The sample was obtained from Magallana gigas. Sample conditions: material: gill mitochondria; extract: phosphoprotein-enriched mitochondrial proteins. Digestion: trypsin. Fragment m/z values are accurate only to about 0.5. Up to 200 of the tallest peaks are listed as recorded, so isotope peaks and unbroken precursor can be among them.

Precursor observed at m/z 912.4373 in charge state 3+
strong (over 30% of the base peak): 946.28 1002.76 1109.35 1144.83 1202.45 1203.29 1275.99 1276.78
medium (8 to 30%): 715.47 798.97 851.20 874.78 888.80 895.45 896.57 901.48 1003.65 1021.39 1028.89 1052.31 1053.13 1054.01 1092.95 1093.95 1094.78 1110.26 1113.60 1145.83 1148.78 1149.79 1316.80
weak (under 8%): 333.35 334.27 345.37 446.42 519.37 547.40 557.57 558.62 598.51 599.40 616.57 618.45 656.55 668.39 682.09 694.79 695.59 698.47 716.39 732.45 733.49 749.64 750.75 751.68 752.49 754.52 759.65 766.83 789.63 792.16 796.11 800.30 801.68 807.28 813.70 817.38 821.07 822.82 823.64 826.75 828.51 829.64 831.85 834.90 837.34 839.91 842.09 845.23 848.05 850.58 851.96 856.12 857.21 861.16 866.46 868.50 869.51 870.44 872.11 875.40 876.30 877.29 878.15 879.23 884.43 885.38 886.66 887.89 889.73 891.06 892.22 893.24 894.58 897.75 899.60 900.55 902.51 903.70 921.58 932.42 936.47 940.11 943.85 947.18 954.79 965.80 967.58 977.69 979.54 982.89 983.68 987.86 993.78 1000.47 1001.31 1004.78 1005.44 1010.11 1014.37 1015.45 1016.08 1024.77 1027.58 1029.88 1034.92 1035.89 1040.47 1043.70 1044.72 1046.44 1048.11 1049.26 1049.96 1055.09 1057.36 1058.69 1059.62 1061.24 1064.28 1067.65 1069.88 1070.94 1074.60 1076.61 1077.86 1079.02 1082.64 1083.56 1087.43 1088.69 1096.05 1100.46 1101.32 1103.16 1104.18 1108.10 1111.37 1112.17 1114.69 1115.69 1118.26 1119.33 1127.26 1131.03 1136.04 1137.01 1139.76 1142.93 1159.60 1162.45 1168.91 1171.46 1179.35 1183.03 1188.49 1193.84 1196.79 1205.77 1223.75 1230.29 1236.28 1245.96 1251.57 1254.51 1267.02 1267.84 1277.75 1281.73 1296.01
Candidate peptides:
  NAFDANVIDMEEYAQDLHTVAGALK [good]
Elemental formula: C119H183N31O41S; Calculated mass: 2734.2908 Da; Intensity explained: 32%; Backbone bonds with an ion: 8 of 24; Measured neutral mass: 2734.290 Da; Order taken from the database: F3-D4, M10-K25
Interpreted peaks:
874.78: y24³⁺
888.80: y16²⁺
946.28: y17²⁺
1002.76: y18²⁺
1052.31: y19²⁺
1109.35: y20²⁺
1144.83: y21²⁺
1202.45: y22²⁺ or b11-H2O
1275.99: y23²⁺